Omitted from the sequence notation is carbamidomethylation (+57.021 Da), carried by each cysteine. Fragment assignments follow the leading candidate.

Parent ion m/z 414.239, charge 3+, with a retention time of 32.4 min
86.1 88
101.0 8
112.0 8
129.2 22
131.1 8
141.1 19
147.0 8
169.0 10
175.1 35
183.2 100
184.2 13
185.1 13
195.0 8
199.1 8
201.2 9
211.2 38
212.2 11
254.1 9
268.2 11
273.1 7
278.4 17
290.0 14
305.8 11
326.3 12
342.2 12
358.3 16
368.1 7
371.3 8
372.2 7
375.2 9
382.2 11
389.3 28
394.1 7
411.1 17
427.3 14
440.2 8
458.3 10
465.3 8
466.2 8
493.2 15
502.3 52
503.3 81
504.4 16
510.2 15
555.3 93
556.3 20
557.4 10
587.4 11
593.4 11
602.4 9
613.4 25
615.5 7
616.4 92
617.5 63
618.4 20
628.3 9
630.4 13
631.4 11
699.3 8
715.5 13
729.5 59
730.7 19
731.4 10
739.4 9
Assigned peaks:
175.1  y1+
290.0  y2+
389.3  y3+
195.0  y3++
502.3  y4+
630.4  y5+
731.4  y6+
411.1  b4+
510.2  b5+
739.4  b7+
273.1  y2-NH3+
371.3  y3-H2O+
394.1  b4-NH3+
101.0  a1+
86.1  imm L/I
Interpretation: KNPAVTQLVDR
Probability: 0.99
PTMs: none
Chemical formula: C53H93N17O17
Backbone bonds with an ion: 7 of 10
Precursor neutral mass: 1239.695 Da

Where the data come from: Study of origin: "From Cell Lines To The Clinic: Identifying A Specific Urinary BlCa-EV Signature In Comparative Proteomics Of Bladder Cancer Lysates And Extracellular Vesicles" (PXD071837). Species: Homo sapiens. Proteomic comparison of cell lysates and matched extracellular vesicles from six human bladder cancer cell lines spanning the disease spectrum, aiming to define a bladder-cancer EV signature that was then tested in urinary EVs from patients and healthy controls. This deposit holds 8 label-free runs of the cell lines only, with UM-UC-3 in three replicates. Digest: trypsin. Run on Orbitrap Eclipse, fragmented with HCD. MS2 resolution: low (0.5 m/z tolerance).